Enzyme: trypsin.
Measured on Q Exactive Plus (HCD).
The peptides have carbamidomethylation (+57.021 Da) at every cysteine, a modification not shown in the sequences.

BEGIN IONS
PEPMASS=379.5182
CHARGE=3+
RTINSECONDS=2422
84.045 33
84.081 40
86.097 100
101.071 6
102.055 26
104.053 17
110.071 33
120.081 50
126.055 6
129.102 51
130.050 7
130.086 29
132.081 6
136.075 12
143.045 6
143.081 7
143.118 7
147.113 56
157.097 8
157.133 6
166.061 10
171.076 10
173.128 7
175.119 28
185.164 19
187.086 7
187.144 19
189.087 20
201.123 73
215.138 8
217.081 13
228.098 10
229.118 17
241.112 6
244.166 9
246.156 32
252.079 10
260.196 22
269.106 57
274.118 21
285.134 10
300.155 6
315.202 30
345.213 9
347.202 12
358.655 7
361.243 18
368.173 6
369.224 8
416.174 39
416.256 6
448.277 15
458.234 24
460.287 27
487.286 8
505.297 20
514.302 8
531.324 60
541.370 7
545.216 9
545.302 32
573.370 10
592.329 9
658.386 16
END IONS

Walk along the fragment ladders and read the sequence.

Precursor m/z 379.5182, charge 3+, neutral mass 1135.533 Da.

The y series goes from the C-terminus, and its starting value is water plus a proton (19.018):
y1 147.113: +128.095 = K
y2 260.196: +113.083 = L/I
y3 361.243: +101.047 = T
y4 448.277: +87.034 = S
y5 505.297: +57.020 = G
y6 592.329: +87.032 = S
What remains between the final y ion and the whole peptide (MH+)? 544.21 = residues left unassigned

From a start of one proton (1.007), the b ions read from the N-terminal end:
b2 269.106: +268.099 = a gap, perhaps H + M
b3 416.174: +147.068 = F
b4 545.216: +129.042 = E

Together the steps give <268.099>FESGSTLK, with each open stretch written as its mass. Read L as L or I.

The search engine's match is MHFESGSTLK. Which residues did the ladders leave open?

- MH: calculated 268.099, observed 268.099
The peptide's calculated mass is 1135.533 Da.

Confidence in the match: 0.99
Peak labels: 147.113 [y(1)]; 260.196 [y(2)]; 361.243 [y(3)]; 448.277 [y(4)]; 505.297 [y(5)]; 592.329 [y(6)]; 269.106 [b(2)]; 416.174 [b(3)]; 545.216 [b(4)]; 129.102 [y(1)-H2O]; 130.086 [y(1)-NH3]; 487.286 [y(5)-H2O]; 241.112 [a(2)]; 84.045 [immonium E-H2O]; 84.081 [immonium K-NH3]; 86.097 [immonium L/I]; 102.055 [immonium E]; 104.053 [immonium M]; 110.071 [immonium H]; 120.081 [immonium F]